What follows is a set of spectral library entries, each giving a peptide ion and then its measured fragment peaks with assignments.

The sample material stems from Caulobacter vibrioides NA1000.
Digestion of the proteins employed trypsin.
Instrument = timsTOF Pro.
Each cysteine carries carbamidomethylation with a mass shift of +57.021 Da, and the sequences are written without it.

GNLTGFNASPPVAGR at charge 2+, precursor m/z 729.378
{290.112, 4%}
{303.175, 5%} y3
{359.207, 3%}
{368.189, 3%} b4-H2O
{369.180, 7%} b4-NH3
{386.203, 16%} b4
{398.204, 7%}
{408.191, 3%}
{415.221, 8%}
{446.693, 3%}
{474.204, 3%}
{499.298, 5%} y5
{499.306, 7%}
{536.311, 3%}
{552.699, 3%}
{554.335, 5%}
{559.245, 6%}
{572.702, 3%}
{573.262, 13%} b6-NH3
{576.673, 3%}
{578.802, 4%}
{579.312, 3%}
{586.296, 3%}
{587.307, 19%} y12 2+
{590.292, 8%} b6
{596.350, 100%} y6
{635.353, 3%}
{635.653, 3%}
{643.846, 5%} y13 2+
{644.351, 5%} y13 2+ isotope
{647.308, 3%}
{660.315, 3%}
{664.757, 3%}
{670.281, 5%}
{683.383, 53%} y7
{684.295, 3%}
{685.279, 3%}
{687.309, 8%} b7-NH3
{693.324, 3%}
{699.783, 4%}
{704.335, 6%} b7
{711.382, 3%}
{714.323, 4%}
{718.339, 3%}
{720.371, 10%} precursor-H2O 2+
{754.416, 22%} y8
{754.445, 3%}
{757.379, 4%}
{758.343, 5%} b8-NH3
{775.370, 8%} b8
{827.351, 10%}
{829.402, 3%}
{845.375, 11%} b9-NH3
{845.395, 5%}
{849.436, 9%}
{862.410, 8%} b9
{868.459, 57%} y9
{868.490, 3%}
{879.434, 3%}
{1015.535, 12%} y10
{1042.492, 3%}
{1072.550, 37%} y11
{1173.609, 23%} y12
{1440.730, 26%}
Reliability: 99%